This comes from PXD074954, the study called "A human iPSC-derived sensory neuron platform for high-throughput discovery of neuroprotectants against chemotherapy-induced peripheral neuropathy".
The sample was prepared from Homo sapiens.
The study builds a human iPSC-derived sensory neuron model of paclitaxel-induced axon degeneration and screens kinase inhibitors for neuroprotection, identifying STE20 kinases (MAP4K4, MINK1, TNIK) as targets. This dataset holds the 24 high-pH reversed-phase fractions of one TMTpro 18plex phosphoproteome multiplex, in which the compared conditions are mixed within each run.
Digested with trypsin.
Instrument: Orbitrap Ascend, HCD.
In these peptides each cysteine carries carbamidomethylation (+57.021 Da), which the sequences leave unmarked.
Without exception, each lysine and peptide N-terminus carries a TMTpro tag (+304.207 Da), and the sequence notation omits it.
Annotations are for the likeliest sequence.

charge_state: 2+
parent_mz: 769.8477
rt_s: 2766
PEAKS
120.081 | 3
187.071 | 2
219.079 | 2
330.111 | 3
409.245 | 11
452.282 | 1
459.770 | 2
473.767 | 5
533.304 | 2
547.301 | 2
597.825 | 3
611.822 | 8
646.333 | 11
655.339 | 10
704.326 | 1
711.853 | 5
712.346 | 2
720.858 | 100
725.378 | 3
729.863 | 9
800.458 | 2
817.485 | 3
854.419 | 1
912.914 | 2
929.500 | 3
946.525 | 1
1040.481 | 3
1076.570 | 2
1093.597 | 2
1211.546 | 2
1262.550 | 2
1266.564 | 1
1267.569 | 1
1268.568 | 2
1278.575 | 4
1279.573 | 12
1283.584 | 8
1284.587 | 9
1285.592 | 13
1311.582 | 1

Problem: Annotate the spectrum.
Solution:
817.485  b4
409.245  b4++
946.525  b5
473.767  b5++
1093.597  b6
547.301  b6++
611.822  b7++
219.079  y2-H3PO4
800.458  b4-NH3
929.500  b5-NH3
1076.570  b6-NH3
646.333  b8-H3PO4++
720.858  prec-H3PO4++
120.081  imm. F

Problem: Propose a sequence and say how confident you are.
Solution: QRIDEFES[Phospho]M (99%)

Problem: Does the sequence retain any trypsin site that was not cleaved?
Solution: The count is 1, after R2.